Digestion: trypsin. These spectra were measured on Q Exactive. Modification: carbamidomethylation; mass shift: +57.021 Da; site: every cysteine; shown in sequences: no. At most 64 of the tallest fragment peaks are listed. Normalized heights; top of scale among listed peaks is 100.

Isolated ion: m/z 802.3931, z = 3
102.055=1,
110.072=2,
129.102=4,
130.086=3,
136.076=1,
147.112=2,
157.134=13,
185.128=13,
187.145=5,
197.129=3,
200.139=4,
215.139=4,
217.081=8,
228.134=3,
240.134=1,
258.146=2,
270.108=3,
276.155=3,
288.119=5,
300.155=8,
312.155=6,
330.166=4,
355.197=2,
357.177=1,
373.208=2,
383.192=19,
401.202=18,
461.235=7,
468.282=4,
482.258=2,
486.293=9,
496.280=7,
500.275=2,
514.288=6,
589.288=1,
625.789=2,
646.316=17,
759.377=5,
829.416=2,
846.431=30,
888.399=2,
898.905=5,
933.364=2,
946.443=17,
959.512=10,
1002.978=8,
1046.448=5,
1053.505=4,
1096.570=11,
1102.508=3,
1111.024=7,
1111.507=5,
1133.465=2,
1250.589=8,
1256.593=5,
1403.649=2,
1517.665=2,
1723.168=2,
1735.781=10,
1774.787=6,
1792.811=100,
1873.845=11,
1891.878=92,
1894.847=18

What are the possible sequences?
1. LADTIVGMSNFCHISLGQGQEK	confident, 99%

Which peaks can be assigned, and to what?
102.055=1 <immonium E>,
110.072=2 <immonium H>,
129.102=4 <y1-H2O>,
130.086=3 <y1-NH3>,
136.076=1 <unknown>,
147.112=2 <y1>,
157.134=13 <a2>,
185.128=13 <b2>,
187.145=5 <internal-TI-CO>,
197.129=3 <internal-TI-H2O>,
200.139=4 <unknown>,
215.139=4 <internal-TI>,
217.081=8 <internal-DT>,
228.134=3 <unknown>,
240.134=1 <unknown>,
258.146=2 <y2-H2O>,
270.108=3 <internal-ADT-H2O>,
276.155=3 <y2>,
288.119=5 <internal-ADT>,
300.155=8 <b3>,
312.155=6 <internal-DTI-H2O>,
330.166=4 <internal-DTI>,
355.197=2 <unknown>,
357.177=1 <unknown>,
373.208=2 <a4>,
383.192=19 <b4-H2O>,
401.202=18 <b4>,
461.235=7 <y4>,
468.282=4 <unknown>,
482.258=2 <unknown>,
486.293=9 <a5>,
496.280=7 <b5-H2O>,
500.275=2 <unknown>,
514.288=6 <b5>,
589.288=1 <y5>,
625.789=2 <unknown>,
646.316=17 <y6>,
759.377=5 <unknown>,
829.416=2 <unknown>,
846.431=30 <y8>,
888.399=2 <y16-NH3 2+>,
898.905=5 <unknown>,
933.364=2 <unknown>,
946.443=17 <y17 2+>,
959.512=10 <y9>,
1002.978=8 <y18 2+>,
1046.448=5 <unknown>,
1053.505=4 <y19 2+>,
1096.570=11 <y10>,
1102.508=3 <y20-NH3 2+>,
1111.024=7 <y20 2+>,
1111.507=5 <unknown>,
1133.465=2 <unknown>,
1250.589=8 <unknown>,
1256.593=5 <y11>,
1403.649=2 <unknown>,
1517.665=2 <unknown>,
1723.168=2 <unknown>,
1735.781=10 <y15>,
1774.787=6 <y16-H2O>,
1792.811=100 <y16>,
1873.845=11 <y17-H2O>,
1891.878=92 <y17>,
1894.847=18 <unknown>

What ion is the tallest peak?
m/z 1792.811 corresponds to y16, i.e. the last 16 residues (GMSNFCHISLGQGQEK), charge 1+.

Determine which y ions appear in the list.
y1, y2, y4, y5, y6, y8, y9, y10, y11, y15, y16, y17, y18, y19 and y20.

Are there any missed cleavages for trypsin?
Missed cleavages: none.

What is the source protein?
Dynein-1, subspecies f (Dhc98D, Q9VAV5), residues 4505 to 4526 (other genes whose proteins hold it: 1).